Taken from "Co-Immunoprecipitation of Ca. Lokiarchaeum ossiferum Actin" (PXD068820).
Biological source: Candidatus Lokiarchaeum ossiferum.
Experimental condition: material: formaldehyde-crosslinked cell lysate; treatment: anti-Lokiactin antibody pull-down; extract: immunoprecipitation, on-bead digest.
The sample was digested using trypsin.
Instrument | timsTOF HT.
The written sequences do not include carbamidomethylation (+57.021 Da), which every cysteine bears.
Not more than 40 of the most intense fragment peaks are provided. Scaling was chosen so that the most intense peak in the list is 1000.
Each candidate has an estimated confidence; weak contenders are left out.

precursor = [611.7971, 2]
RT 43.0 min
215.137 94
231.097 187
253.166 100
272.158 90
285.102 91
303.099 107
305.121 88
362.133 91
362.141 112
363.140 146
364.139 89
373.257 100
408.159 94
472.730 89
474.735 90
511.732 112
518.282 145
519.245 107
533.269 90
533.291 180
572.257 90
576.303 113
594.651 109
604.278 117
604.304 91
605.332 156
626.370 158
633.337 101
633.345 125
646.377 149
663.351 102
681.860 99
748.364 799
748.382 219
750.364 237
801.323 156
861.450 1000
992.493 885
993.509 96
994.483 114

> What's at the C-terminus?
Arginine, R.

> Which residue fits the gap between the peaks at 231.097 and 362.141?
The gap amounts to 131.044; the matching residue is methionine (M) at residue mass 131.040.

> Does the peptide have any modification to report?
No reportable modification.

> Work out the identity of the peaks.
y7	861.450
y8	992.493
y6	748.364
b2	231.097
b3	362.141
y5	633.337
y3	373.257

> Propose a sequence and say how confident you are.
- TEMLDMEVVR, probability 99%

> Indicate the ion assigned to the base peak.
The ion observed at m/z 861.450 is y7. It represents the last 7 residues (LDMEVVR), charge 1+.